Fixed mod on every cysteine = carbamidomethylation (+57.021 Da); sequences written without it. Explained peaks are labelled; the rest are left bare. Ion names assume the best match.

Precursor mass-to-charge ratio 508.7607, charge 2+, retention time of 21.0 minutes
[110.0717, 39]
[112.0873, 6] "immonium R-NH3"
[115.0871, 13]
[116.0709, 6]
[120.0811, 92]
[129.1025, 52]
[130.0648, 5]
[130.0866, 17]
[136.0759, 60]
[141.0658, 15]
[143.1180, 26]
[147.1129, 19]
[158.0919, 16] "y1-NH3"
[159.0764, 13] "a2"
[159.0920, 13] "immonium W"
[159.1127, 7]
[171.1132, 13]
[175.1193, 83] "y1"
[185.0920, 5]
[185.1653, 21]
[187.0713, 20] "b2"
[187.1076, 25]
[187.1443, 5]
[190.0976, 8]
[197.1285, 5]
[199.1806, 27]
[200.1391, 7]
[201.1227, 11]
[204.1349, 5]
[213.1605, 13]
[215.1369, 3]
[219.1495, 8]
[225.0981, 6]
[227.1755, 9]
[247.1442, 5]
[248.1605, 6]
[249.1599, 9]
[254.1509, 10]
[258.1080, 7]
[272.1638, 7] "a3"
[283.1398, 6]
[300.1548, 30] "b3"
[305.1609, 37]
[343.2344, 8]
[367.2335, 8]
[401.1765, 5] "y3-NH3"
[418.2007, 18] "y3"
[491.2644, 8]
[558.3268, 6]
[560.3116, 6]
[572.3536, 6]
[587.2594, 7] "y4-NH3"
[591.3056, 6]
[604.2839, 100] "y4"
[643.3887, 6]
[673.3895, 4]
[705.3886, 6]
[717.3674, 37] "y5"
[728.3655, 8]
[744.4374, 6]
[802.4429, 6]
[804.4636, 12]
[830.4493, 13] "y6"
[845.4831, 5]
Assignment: ADLIWNER (prob. 0.99)
Modifications: none | Molecular formula: C45H69N13O14 | Calculated mass: 1015.5087 Da | Bonds covered: 5 of 7 | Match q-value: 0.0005 | Precursor neutral mass: 1015.507 Da | Order not fixed by the main ion series: A1-D2, N6-E7

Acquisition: For digestion, trypsin was used. Run on Q Exactive.